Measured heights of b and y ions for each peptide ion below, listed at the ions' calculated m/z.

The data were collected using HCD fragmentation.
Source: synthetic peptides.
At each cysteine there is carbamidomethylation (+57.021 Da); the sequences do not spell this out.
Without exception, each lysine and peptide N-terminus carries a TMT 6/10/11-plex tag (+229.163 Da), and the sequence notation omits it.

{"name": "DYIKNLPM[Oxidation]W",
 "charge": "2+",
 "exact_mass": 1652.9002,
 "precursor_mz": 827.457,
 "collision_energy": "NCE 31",
 "mz_array": [205.0972, 345.1971, 352.1326, 449.1853, 489.8049, 508.2605, 546.8263, 562.2694, 603.3683, 621.3445, 651.8947, 725.4124, 978.6024, 1033.5702, 1092.6454, 1146.6543, 1205.7294, 1309.7177],
 "intensity_array": [20, 150, 50, 300, 70, 100, 430, 20, 999, 90, 150, 180, 50, 30, 190, 10, 240, 20],
 "label": ["y1", "b1", "y2", "y3", "b4++", "b2", "b5++", "y4", "b6++", "b3", "b7++", "b8++", "b4", "y6", "b5", "y7", "b6", "y8"]}

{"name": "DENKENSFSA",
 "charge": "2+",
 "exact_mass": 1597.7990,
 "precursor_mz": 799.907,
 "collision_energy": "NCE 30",
 "mz_array": [177.0870, 324.1554, 345.1971, 474.2397, 537.7952, 588.2827, 594.8167, 638.3327, 711.8669, 755.3829, 945.5406, 1011.5308, 1074.5831, 1125.5737, 1188.6261, 1254.6163, 1275.6581],
 "intensity_array": [50, 20, 350, 200, 430, 70, 589, 839, 999, 839, 20, 40, 30, 90, 30, 110, 10],
 "label": ["y2", "y3", "b1", "b2", "b5++", "b3", "b6++", "b7++", "b8++", "b9++", "b4", "y7", "b5", "y8", "b6", "y9", "b7"]}

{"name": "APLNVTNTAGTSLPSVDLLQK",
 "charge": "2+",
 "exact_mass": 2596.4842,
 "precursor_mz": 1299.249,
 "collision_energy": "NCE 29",
 "mz_array": [301.2073, 376.2757, 504.3343, 511.3441, 617.4184, 625.3871, 724.4555, 730.5024, 825.5032, 845.5294, 939.5461, 944.5978, 1031.6299, 1040.5938, 1111.6309, 1128.6826, 1149.1493, 1168.6523, 1241.7666, 1269.7001, 1328.7987, 1356.7321, 1429.8463, 1469.8162, 1486.8678, 1557.9049, 1658.9526, 1752.9694, 1772.9956, 1867.9962, 1874.0432, 1981.0803],
 "intensity_array": [380, 310, 240, 100, 140, 180, 340, 400, 170, 150, 130, 40, 40, 170, 270, 999, 330, 90, 150, 180, 230, 150, 90, 460, 310, 210, 130, 50, 100, 130, 200, 30],
 "label": ["b1", "y1", "y2", "b3", "y3", "b4", "b5", "y4", "b6", "y5", "b7", "y6", "y7", "b8", "b9", "y8", "y20++", "b10", "y9", "b11", "y10", "b12", "y11", "b13", "y12", "y13", "y14", "b16", "y15", "b17", "y16", "b18"]}

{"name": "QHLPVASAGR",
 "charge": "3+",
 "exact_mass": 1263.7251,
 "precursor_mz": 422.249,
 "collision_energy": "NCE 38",
 "mz_array": [175.1190, 232.1404, 248.1475, 303.1775, 304.6895, 329.1876, 353.2159, 358.2288, 390.2096, 461.2467, 495.2877, 560.3151, 608.3718, 657.3679],
 "intensity_array": [100, 20, 180, 40, 60, 70, 20, 629, 140, 619, 999, 290, 140, 500],
 "label": ["y1", "y2", "b2++", "y3", "b3++", "y7++", "b4++", "b1", "y4", "y5", "b2", "y6", "b3", "y7"]}

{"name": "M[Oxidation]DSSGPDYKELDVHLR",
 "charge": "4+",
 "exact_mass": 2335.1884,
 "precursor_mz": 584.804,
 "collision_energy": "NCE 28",
 "mz_array": [175.1190, 213.1346, 262.6688, 288.2030, 320.1823, 376.7243, 425.2619, 441.2456, 467.9399, 492.2325, 524.3303, 538.6331, 557.6403, 579.2646, 586.6510, 619.8746, 639.3573, 666.2966, 683.6715, 701.4062, 723.3181, 728.3632, 752.4413, 758.9197, 792.8845, 807.4460, 835.9568, 849.4265, 879.4728, 881.4839, 906.9399, 935.3978, 956.4741],
 "intensity_array": [80, 100, 320, 100, 70, 170, 220, 70, 150, 200, 280, 999, 589, 250, 130, 500, 769, 380, 40, 370, 719, 150, 210, 350, 340, 490, 240, 30, 140, 200, 150, 160, 30],
 "label": ["y1", "y3++", "y4++", "y2", "y5++", "y6++", "y3", "y7++", "y9+++", "b2", "y4", "y11+++", "y12+++", "b3", "y13+++", "y8++", "y5", "b4", "b14+++", "y9++", "b5", "b9++", "y6", "y10++", "b10++", "y11++", "y12++", "b11++", "y13++", "y7", "b12++", "b7", "b13++"]}

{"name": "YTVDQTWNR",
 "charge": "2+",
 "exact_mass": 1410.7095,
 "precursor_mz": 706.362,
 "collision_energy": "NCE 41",
 "mz_array": [175.1190, 289.1619, 393.2336, 475.2412, 494.2812, 576.2889, 593.3496, 704.3475, 708.3766, 819.3744, 836.4351, 918.4428, 937.4828, 1019.4905],
 "intensity_array": [779, 140, 480, 140, 559, 110, 300, 779, 999, 90, 390, 80, 150, 160],
 "label": ["y1", "y2", "b1", "y3", "b2", "y4", "b3", "y5", "b4", "y6", "b5", "y7", "b6", "y8"]}

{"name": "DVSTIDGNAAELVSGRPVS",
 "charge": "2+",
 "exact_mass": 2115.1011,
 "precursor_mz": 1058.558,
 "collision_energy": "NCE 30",
 "mz_array": [302.1711, 345.1971, 444.2656, 458.2722, 515.2936, 531.2976, 602.3256, 632.3453, 701.3940, 745.4293, 814.4781, 860.4563, 907.9760, 917.4777, 943.5208, 956.5023, 1006.0365, 1014.5579, 1031.5206, 1085.5950, 1102.5577, 1173.5948, 1199.6378, 1256.6593, 1302.6375, 1371.6863, 1415.7216, 1484.7704, 1514.7899, 1585.8180, 1672.8501, 1771.9185],
 "intensity_array": [120, 519, 370, 40, 90, 230, 250, 240, 110, 240, 210, 999, 500, 50, 70, 30, 330, 110, 120, 130, 90, 80, 30, 739, 130, 200, 60, 80, 60, 60, 110, 70],
 "label": ["y3", "b1", "b2", "y4", "y5", "b3", "y6", "b4", "y7", "b5", "y8", "b6", "b16++", "b7", "y9", "b17++", "b18++", "y10", "b8", "y11", "b9", "b10", "y12", "y13", "b11", "y14", "b12", "y15", "b13", "y16", "y17", "y18"]}

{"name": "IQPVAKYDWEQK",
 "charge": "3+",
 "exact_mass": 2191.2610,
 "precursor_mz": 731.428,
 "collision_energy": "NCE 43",
 "mz_array": [343.2543, 376.2757, 471.3128, 504.3343, 568.3656, 633.3769, 667.4340, 687.4133, 738.4711, 812.9586, 819.4562, 861.4850, 934.4832, 1097.5465],
 "intensity_array": [999, 799, 919, 589, 70, 210, 170, 230, 100, 50, 380, 160, 100, 70],
 "label": ["b1", "y1", "b2", "y2", "b3", "y3", "b4", "b8++", "b5", "y9++", "y4", "y10++", "y5", "y6"]}

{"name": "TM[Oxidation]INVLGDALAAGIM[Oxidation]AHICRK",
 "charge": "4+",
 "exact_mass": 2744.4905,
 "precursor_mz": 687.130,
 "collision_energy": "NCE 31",
 "mz_array": [376.2757, 444.2477, 467.9267, 471.7789, 478.2533, 507.2974, 529.2989, 552.9795, 580.8151, 591.3373, 610.3290, 648.0236, 665.8679, 681.0464, 692.4075, 701.3865, 705.3802, 736.9050, 793.4470, 804.4487, 828.9656, 886.4791, 914.9898, 917.5328, 942.5505, 971.5319, 974.5542, 1021.0660, 1089.5812, 1160.6229, 1273.7070],
 "intensity_array": [40, 20, 30, 20, 70, 30, 50, 10, 340, 90, 10, 10, 589, 20, 20, 719, 420, 999, 380, 689, 130, 130, 549, 120, 20, 150, 50, 20, 110, 210, 20],
 "label": ["y1", "y9+++", "y10+++", "y5++", "b2", "y6++", "y12+++", "y13+++", "y7++", "b3", "y15+++", "y16+++", "y9++", "y17+++", "y3", "y10++", "b4", "y11++", "y12++", "b5", "y13++", "y14++", "y15++", "b6", "y5", "y16++", "b7", "y17++", "b8", "y7", "y8"]}

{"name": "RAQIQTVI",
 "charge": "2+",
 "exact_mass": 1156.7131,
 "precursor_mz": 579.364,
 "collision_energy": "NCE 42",
 "mz_array": [132.1019, 231.1703, 349.7292, 386.2713, 413.7585, 457.3084, 464.2823, 513.8165, 585.3670, 698.4510, 826.5096, 927.5573],
 "intensity_array": [110, 90, 80, 90, 999, 40, 500, 90, 110, 140, 180, 160],
 "label": ["y1", "y2", "b4++", "b1", "b5++", "b2", "b6++", "b7++", "b3", "b4", "b5", "b6"]}